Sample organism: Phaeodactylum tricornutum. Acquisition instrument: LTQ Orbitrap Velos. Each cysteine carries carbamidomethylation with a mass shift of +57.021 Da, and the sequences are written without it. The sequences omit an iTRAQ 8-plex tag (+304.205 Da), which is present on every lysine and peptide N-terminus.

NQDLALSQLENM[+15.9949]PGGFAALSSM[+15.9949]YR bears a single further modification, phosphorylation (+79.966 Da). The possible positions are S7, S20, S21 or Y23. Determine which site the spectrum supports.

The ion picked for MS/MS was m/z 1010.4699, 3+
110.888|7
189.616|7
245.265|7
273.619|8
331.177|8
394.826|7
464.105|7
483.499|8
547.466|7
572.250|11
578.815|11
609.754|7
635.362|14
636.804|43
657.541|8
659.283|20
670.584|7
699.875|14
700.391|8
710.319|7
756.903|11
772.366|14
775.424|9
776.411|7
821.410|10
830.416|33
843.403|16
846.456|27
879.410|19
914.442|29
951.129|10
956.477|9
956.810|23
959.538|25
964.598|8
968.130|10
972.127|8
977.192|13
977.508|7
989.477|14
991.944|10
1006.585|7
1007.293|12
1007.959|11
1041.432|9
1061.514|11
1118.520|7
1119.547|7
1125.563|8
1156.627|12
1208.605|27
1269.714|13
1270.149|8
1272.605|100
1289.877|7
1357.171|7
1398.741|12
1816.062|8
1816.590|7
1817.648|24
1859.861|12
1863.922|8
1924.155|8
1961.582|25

S7 fits y12^2+ at 636.804, y8 at 914.442 and y12 at 1272.605; the alternative, S20, fails to. Localization to S7 is in line with y12^2+ at 636.804, y8 at 914.442 and y12 at 1272.605; localization to S21 is not. y12^2+ at 636.804, y8 at 914.442 and y12 at 1272.605 can be explained by S7 but not by Y23. Position of the modification: S7. Written out: NQDLALS[+79.9663]QLENM[+15.9949]PGGFAALSSM[+15.9949]YR.

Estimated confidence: very strong, 99%
Assignments:
1272.605,y12
636.804,y12^2+
914.442,y8
1208.605,y12-CH4SO
846.456,b5
959.538,b6
659.283,y5
879.410,y16-H2O^2+
843.403,y7
772.366,y6
1269.714,b9-H3PO4
1156.627,b8-H3PO4
1398.741,b10-H3PO4
572.250,y4
1061.514,y9
775.424,b4
1118.520,y10
710.319,y13^2+